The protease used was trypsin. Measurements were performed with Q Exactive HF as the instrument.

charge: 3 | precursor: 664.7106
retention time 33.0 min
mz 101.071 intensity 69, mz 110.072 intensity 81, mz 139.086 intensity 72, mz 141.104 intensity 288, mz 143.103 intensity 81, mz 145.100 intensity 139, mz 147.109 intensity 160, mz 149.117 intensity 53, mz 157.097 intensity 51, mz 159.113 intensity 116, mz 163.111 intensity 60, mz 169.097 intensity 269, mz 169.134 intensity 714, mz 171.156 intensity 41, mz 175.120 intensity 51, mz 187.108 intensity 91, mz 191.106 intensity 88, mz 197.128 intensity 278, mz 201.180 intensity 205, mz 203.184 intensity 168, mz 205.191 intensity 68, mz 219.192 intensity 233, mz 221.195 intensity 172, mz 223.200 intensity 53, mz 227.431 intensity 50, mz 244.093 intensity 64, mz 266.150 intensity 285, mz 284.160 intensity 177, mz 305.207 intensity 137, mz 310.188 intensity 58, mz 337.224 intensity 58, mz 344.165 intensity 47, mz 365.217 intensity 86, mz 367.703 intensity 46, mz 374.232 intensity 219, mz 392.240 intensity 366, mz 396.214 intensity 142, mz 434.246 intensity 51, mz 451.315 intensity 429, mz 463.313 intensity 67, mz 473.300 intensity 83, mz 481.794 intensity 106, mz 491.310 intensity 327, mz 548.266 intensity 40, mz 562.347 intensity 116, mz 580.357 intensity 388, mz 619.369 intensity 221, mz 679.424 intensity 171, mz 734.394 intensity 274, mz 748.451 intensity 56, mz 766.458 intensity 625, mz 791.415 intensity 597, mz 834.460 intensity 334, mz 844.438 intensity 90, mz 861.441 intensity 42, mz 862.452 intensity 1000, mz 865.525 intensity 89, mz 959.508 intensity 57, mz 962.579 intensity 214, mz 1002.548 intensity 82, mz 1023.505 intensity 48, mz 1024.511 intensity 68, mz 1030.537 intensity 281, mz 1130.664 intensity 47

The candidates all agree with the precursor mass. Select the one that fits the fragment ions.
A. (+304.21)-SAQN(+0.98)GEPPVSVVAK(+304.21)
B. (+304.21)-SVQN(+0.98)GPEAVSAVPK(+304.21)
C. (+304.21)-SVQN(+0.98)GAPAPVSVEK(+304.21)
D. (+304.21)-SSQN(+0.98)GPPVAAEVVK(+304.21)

C. b and y ions matched to peaks: 2 for A, 6 for B, 16 for C and 2 for D.

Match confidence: secure
Ion assignments: 101.071 is Q immonium, 159.113 is int. VS-CO, 169.097 is int. AP, 169.134 is int. PV-CO, 187.108 is int. VS, 197.128 is int. PV, 244.093 is int. QN(+0.98), 266.150 is int. PAP, 284.160 is int. PVS, 365.217 is int. PAPV, 392.240 is b1, 451.315 is y1, 463.313 is a2, 473.300 is b2-H2O, 481.794 is y6 2+, 491.310 is b2, 562.347 is y2-H2O, 580.357 is y2, 619.369 is b3, 679.424 is y3, 734.394 is b4, 748.451 is y4-H2O, 766.458 is y4, 791.415 is b5, 834.460 is a6, 844.438 is b6-H2O, 862.452 is b6, 865.525 is y5, 959.508 is b7, 962.579 is y6, 1002.548 is a8, 1030.537 is b8, 1130.664 is y8